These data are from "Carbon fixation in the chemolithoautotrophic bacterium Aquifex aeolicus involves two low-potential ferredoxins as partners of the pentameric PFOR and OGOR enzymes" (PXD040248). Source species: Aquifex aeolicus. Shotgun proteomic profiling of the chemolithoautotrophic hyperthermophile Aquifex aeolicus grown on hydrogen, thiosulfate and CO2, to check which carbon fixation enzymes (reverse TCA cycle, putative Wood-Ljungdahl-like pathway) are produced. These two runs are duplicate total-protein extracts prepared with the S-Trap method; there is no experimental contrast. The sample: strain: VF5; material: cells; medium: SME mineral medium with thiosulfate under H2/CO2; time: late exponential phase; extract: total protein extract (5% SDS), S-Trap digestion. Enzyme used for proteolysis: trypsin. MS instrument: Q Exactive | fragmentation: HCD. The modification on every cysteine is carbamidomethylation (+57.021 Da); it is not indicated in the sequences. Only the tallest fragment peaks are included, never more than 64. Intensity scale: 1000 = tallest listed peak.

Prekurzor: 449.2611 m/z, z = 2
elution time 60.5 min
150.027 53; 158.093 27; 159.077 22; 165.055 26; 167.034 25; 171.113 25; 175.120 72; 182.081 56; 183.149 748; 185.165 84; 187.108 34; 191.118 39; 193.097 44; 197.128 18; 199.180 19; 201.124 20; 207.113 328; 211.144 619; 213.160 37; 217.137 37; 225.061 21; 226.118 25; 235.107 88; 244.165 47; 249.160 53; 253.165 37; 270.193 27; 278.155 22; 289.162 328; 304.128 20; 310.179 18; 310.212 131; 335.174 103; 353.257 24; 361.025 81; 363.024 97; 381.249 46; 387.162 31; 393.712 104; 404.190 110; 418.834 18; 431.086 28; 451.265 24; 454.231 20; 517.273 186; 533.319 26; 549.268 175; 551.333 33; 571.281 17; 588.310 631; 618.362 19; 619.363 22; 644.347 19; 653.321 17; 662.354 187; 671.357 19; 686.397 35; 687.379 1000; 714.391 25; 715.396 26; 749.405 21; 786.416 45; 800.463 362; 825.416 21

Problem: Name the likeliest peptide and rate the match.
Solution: PLVALDGGR
Assignment confidence: 0.99

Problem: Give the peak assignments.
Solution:
  175.120 y1
  289.162 y3
  404.190 y4
  517.273 y5
  588.310 y6
  687.379 y7
  800.463 y8
  211.144 b2
  310.212 b3
  381.249 b4
  158.093 y1-NH3
  387.162 y4-NH3
  571.281 y6-NH3
  183.149 a2
  353.257 a4
  171.113 internal-VA
  185.165 internal-LV-CO
  213.160 internal-LV

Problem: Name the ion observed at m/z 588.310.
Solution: The ion y6 gives the peak at m/z 588.310; it corresponds to the last 6 residues (ALDGGR), charge 1+.

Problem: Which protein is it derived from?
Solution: DNA-directed RNA polymerase subunit beta' (rpoC, O67763), residues 382 to 390.

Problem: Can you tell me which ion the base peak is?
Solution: m/z 687.379: y7, the last 7 residues (VALDGGR), charge 1+.

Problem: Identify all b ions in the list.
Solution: b2, b3 and b4.